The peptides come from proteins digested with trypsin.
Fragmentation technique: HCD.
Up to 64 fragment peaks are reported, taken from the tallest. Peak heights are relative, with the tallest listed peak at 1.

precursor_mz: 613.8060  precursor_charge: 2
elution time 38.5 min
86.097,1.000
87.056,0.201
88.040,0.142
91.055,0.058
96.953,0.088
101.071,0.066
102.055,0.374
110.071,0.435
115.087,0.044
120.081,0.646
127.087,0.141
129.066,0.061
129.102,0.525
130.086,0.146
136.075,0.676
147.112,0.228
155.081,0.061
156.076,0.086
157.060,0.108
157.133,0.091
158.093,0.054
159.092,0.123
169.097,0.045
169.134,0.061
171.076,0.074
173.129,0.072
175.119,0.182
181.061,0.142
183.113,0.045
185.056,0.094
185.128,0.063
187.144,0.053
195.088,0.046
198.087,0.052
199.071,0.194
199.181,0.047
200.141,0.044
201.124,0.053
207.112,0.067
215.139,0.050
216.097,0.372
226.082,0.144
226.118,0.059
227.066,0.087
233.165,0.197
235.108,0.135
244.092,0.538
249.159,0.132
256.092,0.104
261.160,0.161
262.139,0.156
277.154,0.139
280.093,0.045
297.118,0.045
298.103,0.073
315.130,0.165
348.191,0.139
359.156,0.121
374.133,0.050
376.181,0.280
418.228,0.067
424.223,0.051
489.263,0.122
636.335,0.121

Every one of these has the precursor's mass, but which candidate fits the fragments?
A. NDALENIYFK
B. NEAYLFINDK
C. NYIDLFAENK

B fits best. Ion matches (b and y): 1 for A, 7 for B and 2 for C.

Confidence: almost certain, 99%
Assigned peaks: y1 +K at 147.112, y2 +D at 262.139, y3 +N at 376.181, y4 +I at 489.263, y5 +F at 636.335, b2 +NE at 244.092, b3 +A at 315.130, y1-H2O at 129.102, y1-NH3 at 130.086, y3-NH3 at 359.156, b2-H2O at 226.082, b2-NH3 at 227.066, b3-H2O at 297.118, b3-NH3 at 298.103, a1 at 87.056, a2 at 216.097, int AY-CO at 207.112, int LF-CO at 233.165, int AY at 235.108, int YL-CO at 249.159, int LF at 261.160, int YL at 277.154, int AYL at 348.191, int YLF at 424.223, imm(L/I) at 86.097, imm(D) at 88.040, imm(E) at 102.055, imm(F) at 120.081, imm(Y) at 136.075